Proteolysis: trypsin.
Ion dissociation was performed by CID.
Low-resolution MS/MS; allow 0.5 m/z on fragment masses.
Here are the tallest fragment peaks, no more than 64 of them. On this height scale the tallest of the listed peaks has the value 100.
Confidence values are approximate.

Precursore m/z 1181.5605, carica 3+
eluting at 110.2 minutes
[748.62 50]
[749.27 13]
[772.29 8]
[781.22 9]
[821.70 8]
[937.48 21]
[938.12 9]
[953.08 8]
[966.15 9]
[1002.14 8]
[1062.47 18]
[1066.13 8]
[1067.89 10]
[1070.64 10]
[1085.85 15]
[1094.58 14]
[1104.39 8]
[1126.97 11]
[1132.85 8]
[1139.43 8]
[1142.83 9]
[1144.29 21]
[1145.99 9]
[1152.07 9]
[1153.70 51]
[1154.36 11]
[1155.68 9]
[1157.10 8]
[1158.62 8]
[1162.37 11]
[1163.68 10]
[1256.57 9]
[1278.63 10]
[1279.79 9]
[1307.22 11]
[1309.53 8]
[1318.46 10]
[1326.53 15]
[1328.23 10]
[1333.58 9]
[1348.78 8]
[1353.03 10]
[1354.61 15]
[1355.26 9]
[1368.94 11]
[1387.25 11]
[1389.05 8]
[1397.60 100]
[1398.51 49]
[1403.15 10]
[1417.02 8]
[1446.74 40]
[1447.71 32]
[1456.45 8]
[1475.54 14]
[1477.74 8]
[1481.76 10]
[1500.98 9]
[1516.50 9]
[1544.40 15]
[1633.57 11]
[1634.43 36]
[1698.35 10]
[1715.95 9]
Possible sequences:
* NGYTTIVPDFFVGQEPWDPAGDWSTFPAWLK via the M+1 peak (good)
PTMs: none
Chemical formula: C170H229N37O47
Intensity explained: 29%
Order not fixed by the main ion series: N1-I6, D9-F11, P16-D18, P19-L30
Interpreted peaks: 749.27 (b7); 937.48 (y16++); 1002.14 (y17++); 1066.13 (y18++); 1094.58 (y19++); 1144.29 (y20++); 1348.78 (y23++); 1354.61 (b12); 1397.60 (y24++); 1446.74 (y25++); 1475.54 (y13); 1698.35 (b30++)